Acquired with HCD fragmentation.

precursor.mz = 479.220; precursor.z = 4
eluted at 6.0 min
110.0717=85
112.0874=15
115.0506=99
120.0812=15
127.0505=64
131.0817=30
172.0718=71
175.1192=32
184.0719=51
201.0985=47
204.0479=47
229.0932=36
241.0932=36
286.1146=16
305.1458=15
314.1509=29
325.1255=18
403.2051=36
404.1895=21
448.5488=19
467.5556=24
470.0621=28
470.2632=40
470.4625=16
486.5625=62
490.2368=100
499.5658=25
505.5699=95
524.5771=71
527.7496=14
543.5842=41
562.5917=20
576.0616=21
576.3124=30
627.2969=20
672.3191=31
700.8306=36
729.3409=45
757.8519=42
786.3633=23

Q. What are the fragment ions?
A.
- y1, 175.12
- y10^2, 672.32
- y10^3, 448.55
- y11^2, 700.83
- y11^3, 467.56
- y12^2, 729.34
- y12^3, 486.56
- y13^2, 757.85
- y13^3, 505.57
- y14^2, 786.36
- y14^3, 524.58
- y15^3, 543.58
- y16^3, 562.59
- b2, 115.05
- b3, 172.07
- b4, 229.09
- b5, 286.11
- b13^3, 314.15
- b6-H2O, 325.13

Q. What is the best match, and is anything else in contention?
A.
- GGGGGGGGGGGRRRDSYYDR, probability 90%

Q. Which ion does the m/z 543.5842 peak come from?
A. Assignment for m/z 543.5842: y15^3, i.e. the last 15 residues (GGGGGGRRRDSYYDR), charge 3+.